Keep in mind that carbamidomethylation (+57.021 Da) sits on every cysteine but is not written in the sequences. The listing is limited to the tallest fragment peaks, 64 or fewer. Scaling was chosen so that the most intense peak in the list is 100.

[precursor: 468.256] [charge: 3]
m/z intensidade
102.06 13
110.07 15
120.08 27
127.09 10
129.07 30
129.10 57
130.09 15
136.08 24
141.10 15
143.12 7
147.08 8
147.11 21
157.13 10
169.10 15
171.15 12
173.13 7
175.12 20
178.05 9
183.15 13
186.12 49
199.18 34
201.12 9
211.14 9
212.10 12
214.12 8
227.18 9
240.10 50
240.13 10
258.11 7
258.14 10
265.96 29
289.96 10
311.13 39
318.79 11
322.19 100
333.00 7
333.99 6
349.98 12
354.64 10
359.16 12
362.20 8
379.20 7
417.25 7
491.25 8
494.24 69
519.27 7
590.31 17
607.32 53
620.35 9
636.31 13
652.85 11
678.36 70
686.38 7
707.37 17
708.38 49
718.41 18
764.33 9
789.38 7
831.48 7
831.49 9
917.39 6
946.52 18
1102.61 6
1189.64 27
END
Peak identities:
147.11: y1
362.20: y3
491.25: y4
590.31: y5
718.41: y6
831.49: y7
946.52: y8
1102.61: y10
1189.64: y11
214.12: b2
129.10: y1-H2O
130.09: y1-NH3
186.12: a2
102.06: immonium E
ID: NVSGVDIKVETNK
Certainty: confident
Intensity explained: 22%; Stretches of unproven order: N1-V2, G4-V5, T11-N12

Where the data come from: The peptides result from digestion with trypsin. Where isotope peaks gave a fragment's charge, it was converted to its singly charged m/z.